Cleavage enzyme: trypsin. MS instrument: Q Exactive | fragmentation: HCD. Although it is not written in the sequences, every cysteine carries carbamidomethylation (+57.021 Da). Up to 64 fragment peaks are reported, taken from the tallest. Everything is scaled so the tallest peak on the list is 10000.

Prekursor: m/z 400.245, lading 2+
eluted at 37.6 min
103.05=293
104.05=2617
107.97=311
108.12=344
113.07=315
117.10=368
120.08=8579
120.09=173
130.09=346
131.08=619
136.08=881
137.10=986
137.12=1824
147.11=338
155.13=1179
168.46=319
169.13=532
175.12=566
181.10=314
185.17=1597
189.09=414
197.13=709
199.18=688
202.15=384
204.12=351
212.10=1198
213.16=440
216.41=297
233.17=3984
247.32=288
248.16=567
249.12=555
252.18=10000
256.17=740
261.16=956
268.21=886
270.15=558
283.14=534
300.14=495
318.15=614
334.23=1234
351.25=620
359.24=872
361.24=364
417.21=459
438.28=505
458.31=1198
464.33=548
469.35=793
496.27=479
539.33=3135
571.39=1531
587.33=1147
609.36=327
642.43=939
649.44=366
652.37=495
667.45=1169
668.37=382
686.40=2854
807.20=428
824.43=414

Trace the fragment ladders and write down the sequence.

For precursor m/z 400.245 and charge 2+: neutral mass 798.475 Da.

With water plus a proton (19.018) as the starting point, the y ladder from the C-terminus reads:
y1 155.13: +136.11 = K(+8.01)
y2 252.18: +97.05 = P
y3 351.25: +99.07 = V
y4 438.28: +87.03 = S
y5 539.33: +101.05 = T
y6 686.40: +147.07 = F
Whole peptide (MH+) minus the last y ion: 113.08 = L/I

The match is the peptide IFTSVPK(+8). Its calculated mass is 798.473 Da. The masses do not tell L from I, so that choice is not read from the ladders.

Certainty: 99%
Matched peaks: imm F (120.08) | y(1)-H2O (137.12) | y(1) (155.13) | internal VP-CO (169.13) | internal TS (189.09) | internal VP (197.13) | a(2) (233.17) | internal FT (249.12) | y(2) (252.18) | b(2) (261.16) | y(3) (351.25) | y(4) (438.28) | y(5) (539.33) | y(6) (686.40)